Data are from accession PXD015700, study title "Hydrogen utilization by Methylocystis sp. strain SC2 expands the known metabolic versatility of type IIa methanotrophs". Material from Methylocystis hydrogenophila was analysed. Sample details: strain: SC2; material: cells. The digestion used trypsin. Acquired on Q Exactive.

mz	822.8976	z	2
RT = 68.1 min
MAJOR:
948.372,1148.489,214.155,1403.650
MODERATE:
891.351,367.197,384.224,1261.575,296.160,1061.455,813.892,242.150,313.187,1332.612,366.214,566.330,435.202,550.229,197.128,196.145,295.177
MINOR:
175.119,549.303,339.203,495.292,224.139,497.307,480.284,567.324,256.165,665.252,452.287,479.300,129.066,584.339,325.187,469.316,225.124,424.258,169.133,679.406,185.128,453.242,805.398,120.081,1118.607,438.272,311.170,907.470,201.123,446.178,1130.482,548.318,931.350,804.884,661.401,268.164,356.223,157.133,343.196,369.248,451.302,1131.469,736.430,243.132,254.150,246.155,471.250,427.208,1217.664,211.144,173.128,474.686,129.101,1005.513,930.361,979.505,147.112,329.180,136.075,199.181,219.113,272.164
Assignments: 157.133 -> internal IA-CO, 173.128 -> internal IS-CO, 175.119 -> y1, 185.128 -> internal IA, 201.123 -> internal IS, 214.155 -> a2, 224.139 -> b2-H2O, 225.124 -> b2-NH3, 242.150 -> b2, 256.165 -> internal IAA, 268.164 -> internal IGP, 295.177 -> b3-H2O, 296.160 -> b3-NH3, 313.187 -> b3, 343.196 -> internal AAIS, 366.214 -> b4-H2O, 367.197 -> b4-NH3, 369.248 -> internal IAAI, 384.224 -> b4, 435.202 -> y3, 446.178 -> y7++, 469.316 -> a5, 474.686 -> y8++, 479.300 -> b5-H2O, 480.284 -> b5-NH3, 497.307 -> b5, 550.229 -> y4, 566.330 -> b6-H2O, 584.339 -> b6, 665.252 -> y5, 736.430 -> b8-H2O, 813.892 -> precursor-H2O++, 891.351 -> y7, 930.361 -> y8-H2O, 931.350 -> y8-NH3, 948.372 -> y8, 1061.455 -> y9, 1130.482 -> y10-H2O, 1131.469 -> y10-NH3, 1148.489 -> y10, 1261.575 -> y11, 1332.612 -> y12, 1403.650 -> y13
Peptide call: QIAAISIGPEDDMER (confidence 0.99)
Modified residues: none; Chemical formula: C68H113N19O26S; Calculated monoisotopic mass: 1643.7825 Da; Error: -1.1 ppm; Protein match: PTS sugar transporter subunit IIA (EHO51_12715, A0A3G8M6B0); Observed mass: 1643.781 Da; Order taken from the database: Q1-I2, P9-E10, M13-E14